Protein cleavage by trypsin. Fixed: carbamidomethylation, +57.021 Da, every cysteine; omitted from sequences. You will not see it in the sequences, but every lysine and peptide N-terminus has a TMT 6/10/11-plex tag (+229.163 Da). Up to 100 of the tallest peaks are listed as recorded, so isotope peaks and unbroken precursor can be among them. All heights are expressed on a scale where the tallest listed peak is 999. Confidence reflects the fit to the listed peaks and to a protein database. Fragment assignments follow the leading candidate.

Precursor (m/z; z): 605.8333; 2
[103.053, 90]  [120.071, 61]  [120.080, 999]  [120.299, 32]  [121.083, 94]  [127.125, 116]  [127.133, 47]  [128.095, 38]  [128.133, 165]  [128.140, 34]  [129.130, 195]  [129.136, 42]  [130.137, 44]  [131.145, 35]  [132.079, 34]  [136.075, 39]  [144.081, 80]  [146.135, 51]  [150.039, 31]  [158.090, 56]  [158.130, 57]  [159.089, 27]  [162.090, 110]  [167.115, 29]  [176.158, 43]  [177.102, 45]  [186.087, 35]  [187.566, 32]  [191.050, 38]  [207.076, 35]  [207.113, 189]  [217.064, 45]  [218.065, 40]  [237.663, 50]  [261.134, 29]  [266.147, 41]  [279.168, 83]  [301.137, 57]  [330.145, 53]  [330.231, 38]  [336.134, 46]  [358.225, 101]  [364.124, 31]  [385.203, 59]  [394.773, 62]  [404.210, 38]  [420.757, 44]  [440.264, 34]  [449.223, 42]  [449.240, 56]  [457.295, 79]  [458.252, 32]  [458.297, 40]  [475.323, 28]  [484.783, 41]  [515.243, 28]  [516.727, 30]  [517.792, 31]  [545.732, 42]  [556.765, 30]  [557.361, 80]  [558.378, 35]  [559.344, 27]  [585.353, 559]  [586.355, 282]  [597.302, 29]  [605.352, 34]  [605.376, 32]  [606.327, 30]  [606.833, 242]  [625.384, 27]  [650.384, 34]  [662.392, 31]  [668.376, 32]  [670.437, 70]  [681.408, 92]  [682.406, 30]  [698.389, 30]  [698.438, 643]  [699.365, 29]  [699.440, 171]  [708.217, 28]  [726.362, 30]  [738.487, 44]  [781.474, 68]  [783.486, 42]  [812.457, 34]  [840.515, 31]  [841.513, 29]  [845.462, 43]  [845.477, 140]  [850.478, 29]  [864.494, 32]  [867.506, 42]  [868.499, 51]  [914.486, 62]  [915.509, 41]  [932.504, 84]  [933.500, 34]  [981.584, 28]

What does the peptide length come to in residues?
Residues: 8.

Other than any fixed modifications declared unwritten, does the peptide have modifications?
Yes, it bears oxidation on M5.

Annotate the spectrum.
y(2): 279.17
b(1): 358.23
b(2): 457.30
b(3): 585.35
b(4): 698.44
b(5): 845.48
b(6): 932.50
y(4)-CH4SO: 449.24
b(2)-NH3: 440.26
b(4)-NH3: 681.41
b(5)-CH4SO: 781.47
b(6)-H2O: 914.49
a(1): 330.23
a(3): 557.36
Imm-F: 120.08
reporter ion: 127.13
reporter ion: 127.13
reporter ion: 128.13
reporter ion: 128.14
reporter ion: 129.13
reporter ion: 129.14
reporter ion: 130.14
reporter ion: 131.15
Imm-F isotope: 121.08
b(2) isotope: 458.30
b(3) isotope: 586.36
b(4)-NH3 isotope: 682.41
b(4) isotope: 699.44
b(6) isotope: 933.50

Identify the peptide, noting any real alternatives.
QVQIM(ox)SFL - highly likely